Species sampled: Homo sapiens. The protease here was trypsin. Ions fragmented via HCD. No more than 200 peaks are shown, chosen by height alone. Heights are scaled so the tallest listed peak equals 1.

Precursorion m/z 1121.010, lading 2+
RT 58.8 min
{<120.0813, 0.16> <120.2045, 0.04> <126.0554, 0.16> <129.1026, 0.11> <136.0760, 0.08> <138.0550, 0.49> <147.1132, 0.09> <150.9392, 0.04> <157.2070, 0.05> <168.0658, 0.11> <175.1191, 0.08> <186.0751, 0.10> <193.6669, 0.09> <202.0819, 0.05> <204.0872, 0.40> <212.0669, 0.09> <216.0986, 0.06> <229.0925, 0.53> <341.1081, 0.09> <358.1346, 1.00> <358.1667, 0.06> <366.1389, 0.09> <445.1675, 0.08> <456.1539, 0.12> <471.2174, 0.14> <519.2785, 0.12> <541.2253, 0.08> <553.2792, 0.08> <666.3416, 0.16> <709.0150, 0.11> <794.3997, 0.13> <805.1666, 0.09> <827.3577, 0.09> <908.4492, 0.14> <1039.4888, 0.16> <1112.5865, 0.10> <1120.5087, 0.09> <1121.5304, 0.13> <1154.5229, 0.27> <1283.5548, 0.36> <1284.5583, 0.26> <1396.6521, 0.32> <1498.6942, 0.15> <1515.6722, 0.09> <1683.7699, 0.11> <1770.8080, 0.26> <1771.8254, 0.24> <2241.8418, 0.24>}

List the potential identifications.
NNEISWTIEDMNGAFSGLDK
Certainty: 99%
Lower-ranked matches: none in contention

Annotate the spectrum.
{"120.08": "immonium F", "129.10": "y(1)-H2O", "147.11": "y(1)", "212.07": "b(2)-NH3", "229.09": "b(2)", "341.11": "b(3)-NH3", "358.13": "b(3)", "471.22": "b(4)", "519.28": "y(5)", "541.23": "b(5)-NH3", "666.34": "y(6)", "794.40": "y(8)", "827.36": "b(7)-H2O", "908.45": "y(9)", "1039.49": "y(10)", "1154.52": "y(11)", "1283.55": "y(12)", "1284.56": "y(12) 13C", "1396.65": "y(13)", "1683.77": "y(15)", "1770.81": "y(16)", "1771.83": "y(16) 13C"}